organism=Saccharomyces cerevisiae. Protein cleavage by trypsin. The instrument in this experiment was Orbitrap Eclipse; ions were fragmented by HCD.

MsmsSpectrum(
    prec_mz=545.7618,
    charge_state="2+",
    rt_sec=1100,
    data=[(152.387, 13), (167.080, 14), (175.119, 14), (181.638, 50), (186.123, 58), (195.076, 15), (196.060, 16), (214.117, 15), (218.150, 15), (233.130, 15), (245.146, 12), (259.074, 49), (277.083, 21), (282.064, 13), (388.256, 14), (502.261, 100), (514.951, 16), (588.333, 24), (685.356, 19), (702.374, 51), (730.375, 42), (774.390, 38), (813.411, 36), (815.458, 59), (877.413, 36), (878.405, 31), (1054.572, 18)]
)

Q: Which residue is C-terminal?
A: R = arginine.

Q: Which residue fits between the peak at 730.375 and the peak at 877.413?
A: The match is methionine (M) with oxidation: gap 147.038, residue mass 147.035.

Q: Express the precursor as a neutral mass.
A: It is 1089.509 Da, since (m/z − 1.00728) × 2 gives that value.

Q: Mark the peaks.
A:
- y1 +R, 175.119
- y4 +PTE, 502.261
- y6 +ID, 730.375
- y7 +M[Oxidation], 877.413
- b2 +NV, 214.117
- y7-64, 813.411
- a2, 186.123

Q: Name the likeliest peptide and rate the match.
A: {"NVM[Oxidation]IDPTER": 0.99}

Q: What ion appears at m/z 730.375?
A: m/z 730.375 is assigned as y6, that is, the last 6 residues (IDPTER), charge 1+.

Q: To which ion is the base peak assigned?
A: That peak, m/z 502.261, is y4: the last 4 residues (PTER), charge 1+.

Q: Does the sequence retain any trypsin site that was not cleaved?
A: There are none.

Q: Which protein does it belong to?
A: Casein kinase II subunit alpha' (CKA2, P19454), residues 172 to 180.